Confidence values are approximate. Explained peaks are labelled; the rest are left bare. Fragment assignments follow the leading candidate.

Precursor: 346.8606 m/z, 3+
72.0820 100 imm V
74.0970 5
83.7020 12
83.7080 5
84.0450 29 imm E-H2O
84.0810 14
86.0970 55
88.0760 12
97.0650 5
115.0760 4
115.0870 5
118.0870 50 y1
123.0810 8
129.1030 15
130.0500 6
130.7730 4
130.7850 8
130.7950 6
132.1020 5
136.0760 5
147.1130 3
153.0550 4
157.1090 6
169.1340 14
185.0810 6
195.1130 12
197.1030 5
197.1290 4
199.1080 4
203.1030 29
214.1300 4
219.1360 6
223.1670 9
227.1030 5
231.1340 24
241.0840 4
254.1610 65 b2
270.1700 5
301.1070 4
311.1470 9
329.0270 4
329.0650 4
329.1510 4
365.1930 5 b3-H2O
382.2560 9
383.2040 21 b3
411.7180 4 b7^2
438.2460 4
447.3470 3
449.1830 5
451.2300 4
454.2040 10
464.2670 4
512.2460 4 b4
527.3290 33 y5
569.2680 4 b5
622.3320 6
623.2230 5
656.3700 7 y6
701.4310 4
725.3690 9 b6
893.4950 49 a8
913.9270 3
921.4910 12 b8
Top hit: RPEEGRPVV (confidence 0.99)
Mods: none | Chemical formula: C44H75N15O14 | Mass error: -1.8 ppm | Explained intensity: 49% | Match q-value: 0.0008 | Protein: Microtubule-associated protein 4 (MAP4, P27816) | Position in protein: 670-678 | Residues the ladder does not order: R1-P2

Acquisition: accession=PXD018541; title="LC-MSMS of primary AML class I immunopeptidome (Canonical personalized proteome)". The sample derives from Homo sapiens. Experimental condition: material: leukemic blasts; clinical group: acute myeloid leukemia; extract: MHC class I peptides. No protease was used to prepare these peptides. Analysis was carried out on Q Exactive HF.